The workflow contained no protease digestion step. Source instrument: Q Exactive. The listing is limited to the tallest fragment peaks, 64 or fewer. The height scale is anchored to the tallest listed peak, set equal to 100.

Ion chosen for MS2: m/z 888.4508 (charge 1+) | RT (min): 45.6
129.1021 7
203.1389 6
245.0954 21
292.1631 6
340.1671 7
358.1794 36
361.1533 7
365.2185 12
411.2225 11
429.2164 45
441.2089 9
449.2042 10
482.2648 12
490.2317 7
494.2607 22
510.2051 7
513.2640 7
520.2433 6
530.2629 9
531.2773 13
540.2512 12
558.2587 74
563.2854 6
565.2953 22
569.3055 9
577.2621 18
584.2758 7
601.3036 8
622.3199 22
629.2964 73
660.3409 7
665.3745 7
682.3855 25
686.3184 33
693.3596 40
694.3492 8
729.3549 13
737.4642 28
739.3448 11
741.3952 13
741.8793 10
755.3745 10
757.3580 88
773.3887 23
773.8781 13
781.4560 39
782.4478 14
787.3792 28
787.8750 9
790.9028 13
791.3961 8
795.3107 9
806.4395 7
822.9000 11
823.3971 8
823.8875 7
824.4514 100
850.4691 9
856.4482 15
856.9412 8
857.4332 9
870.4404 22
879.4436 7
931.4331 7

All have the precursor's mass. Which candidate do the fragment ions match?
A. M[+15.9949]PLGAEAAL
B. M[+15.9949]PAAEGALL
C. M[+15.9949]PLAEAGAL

Selected: C, M[+15.9949]PLAEAGAL. Matched b and y fragment ions: 6 for A, 2 for B and 9 for C.

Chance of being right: 99%
Interpreted peaks: 203.1389 [y(2)], 245.0954 [b(2)], 358.1794 [b(3)], 365.2185 [b(4)-CH4SO], 411.2225 [int(PLAE)], 429.2164 [b(4)], 494.2607 [b(5)-CH4SO], 513.2640 [y(6)-H2O], 530.2629 [a(5)], 531.2773 [y(6)], 540.2512 [b(5)-H2O], 558.2587 [b(5)], 565.2953 [b(6)-CH4SO], 601.3036 [a(6)], 622.3199 [b(7)-CH4SO], 629.2964 [b(6)], 686.3184 [b(7)], 693.3596 [b(8)-CH4SO], 729.3549 [a(8)], 739.3448 [b(8)-H2O], 757.3580 [b(8)], 824.4514 [prec-CH4SO], 870.4404 [prec-H2O]